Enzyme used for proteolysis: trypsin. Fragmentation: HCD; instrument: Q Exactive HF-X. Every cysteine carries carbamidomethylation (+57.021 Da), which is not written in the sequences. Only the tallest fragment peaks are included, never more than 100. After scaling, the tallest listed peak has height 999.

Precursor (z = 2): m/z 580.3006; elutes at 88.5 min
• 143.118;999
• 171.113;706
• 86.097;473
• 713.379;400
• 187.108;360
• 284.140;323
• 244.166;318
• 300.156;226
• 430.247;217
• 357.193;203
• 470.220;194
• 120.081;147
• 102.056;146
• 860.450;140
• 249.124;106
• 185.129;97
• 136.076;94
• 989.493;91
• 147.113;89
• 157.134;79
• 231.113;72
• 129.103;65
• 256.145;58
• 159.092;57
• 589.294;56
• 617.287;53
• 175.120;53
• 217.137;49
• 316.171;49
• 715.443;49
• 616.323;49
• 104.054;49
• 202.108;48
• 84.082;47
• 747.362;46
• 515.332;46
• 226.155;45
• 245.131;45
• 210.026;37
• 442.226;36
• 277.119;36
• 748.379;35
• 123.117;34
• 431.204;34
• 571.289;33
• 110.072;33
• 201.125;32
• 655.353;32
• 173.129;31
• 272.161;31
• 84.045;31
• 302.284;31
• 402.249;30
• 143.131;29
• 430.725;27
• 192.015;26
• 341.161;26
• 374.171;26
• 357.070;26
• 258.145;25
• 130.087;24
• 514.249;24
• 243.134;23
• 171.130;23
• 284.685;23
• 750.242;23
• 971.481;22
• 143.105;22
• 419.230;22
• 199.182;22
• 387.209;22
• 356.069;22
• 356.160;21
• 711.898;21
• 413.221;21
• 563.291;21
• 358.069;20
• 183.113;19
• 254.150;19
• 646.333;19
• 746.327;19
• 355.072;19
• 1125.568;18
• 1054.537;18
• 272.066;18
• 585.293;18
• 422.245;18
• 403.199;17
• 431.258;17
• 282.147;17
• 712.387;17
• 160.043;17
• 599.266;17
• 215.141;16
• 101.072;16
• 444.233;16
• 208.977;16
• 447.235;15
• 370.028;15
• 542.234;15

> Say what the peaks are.
147.113: y_1; 244.166: y_2; 430.247: y_3; 616.323: y_4; 713.379: y_5; 357.193: y_5++; 860.450: y_6; 430.725: y_6++; 989.493: y_7; 171.113: b_2; 300.156: b_3; 129.103: y_1-H2O; 130.087: y_1-NH3; 226.155: y_2-H2O; 413.221: y_3-NH3; 971.481: y_7-H2O; 282.147: b_3-H2O; 143.118: a_2; 272.161: a_3; 215.141: int LE-CO; 243.134: int LE; 245.131: int FP; 249.124: int EF-CO; 256.145: int PW-CO; 277.119: int EF; 284.140: int PW; 356.160: int EFP-H2O; 374.171: int EFP; 470.220: int PWW; 617.287: int FPWW; 84.045: imm. E-H2O; 84.082: imm. K-NH3; 86.097: imm. L/I; 102.056: imm. E; 120.081: imm. F; 159.092: imm. W

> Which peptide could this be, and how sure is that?
GLEFPWWPK
Confidence: near certain